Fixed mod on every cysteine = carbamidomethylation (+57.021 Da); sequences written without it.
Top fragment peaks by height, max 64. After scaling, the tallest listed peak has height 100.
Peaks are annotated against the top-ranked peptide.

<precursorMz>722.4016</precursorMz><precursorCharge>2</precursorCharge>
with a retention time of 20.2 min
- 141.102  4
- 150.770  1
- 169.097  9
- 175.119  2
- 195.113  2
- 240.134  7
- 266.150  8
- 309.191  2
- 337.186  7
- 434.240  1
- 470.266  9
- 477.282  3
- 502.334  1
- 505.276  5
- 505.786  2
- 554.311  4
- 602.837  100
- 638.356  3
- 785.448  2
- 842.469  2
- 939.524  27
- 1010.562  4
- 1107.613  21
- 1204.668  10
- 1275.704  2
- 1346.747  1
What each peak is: 175.119: y1+ +R; 502.334: y4+ +LTL; 785.448: y7+ +PGQ[Deamidated]; 842.469: y8+ +G; 939.524: y9+ +P; 470.266: y9++; 1010.562: y10+ +A; 505.786: y10++; 1107.613: y11+ +P; 554.311: y11++; 1204.668: y12+ +P; 602.837: y12++; 1275.704: y13+ +A; 638.356: y13++; 1346.747: y14+ +A; 169.097: b2+ +PA; 240.134: b3+ +A; 337.186: b4+ +P; 434.240: b5+ +P; 505.276: b6+ +A; 141.102: a2+; 309.191: a4+; 477.282: a6+; 195.113: int PP; 266.150: int APP
Rank 1: PAAPPAPGPGQ[Deamidated]LTLR - 99%
Theoretical neutral mass: 1442.7882 Da | Precursor error: +0.3 ppm | Cleavages seen: 10 of 14 | Precursor neutral mass: 1442.789 Da

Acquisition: The sample originates from Homo sapiens. Recorded for this sample: run type: fraction series; strain: HEK293; material: cells; fraction: 21. The peptides come from proteins digested with trypsin. Fragmentation by HCD.